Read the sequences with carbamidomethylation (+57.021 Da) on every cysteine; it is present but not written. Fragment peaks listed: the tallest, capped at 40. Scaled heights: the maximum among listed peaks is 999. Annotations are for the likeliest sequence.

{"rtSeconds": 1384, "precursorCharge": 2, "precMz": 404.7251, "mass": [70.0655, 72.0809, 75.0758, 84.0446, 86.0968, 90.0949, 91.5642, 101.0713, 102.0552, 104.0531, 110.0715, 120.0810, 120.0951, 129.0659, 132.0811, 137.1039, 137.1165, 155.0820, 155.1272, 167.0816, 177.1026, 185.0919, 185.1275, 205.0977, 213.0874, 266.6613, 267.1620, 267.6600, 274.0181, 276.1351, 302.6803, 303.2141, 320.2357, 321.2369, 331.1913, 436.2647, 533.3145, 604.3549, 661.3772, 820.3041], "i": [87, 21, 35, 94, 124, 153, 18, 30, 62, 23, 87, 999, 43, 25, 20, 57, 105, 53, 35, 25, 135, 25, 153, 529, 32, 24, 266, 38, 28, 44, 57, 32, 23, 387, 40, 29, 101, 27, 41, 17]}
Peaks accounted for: {"Imm-P": 70.07, "internal-GA-CO": 101.07, "Imm-F": 120.08, "internal-GA": 129.07, "a2": 177.10, "internal-PD-CO": 185.09, "y1": 185.13, "b2": 205.10, "internal-PD": 213.09, "y4^2": 267.16, "b3": 276.14, "y5^2": 302.68, "y2": 321.24, "y6^2": 331.19, "y3": 436.26, "y4": 533.31, "y5": 604.35, "y6": 661.38}
Suggested sequence: FGAPDK[+8.0142]R[+10.0083] (99%)
Monoisotopic mass: 807.4358 Da
Precursor error: -0.2 ppm
Intensity explained: 73%
Cleavages seen: 6 of 6
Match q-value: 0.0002
From protein: Protein PRRC2A (PRRC2A, P48634)
Location: 497-503
Organism: Homo sapiens

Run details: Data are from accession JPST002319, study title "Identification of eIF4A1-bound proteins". In terms of species, the sample is from Homo sapiens. The sample: strain: HEK293; material: cells; extract: streptavidin pulldown; silac mix: light naive cells vs heavy SBP-tagged eIF4A1-expressing cells. Enzyme used for proteolysis: trypsin. The experiment used Q Exactive as its mass spectrometer.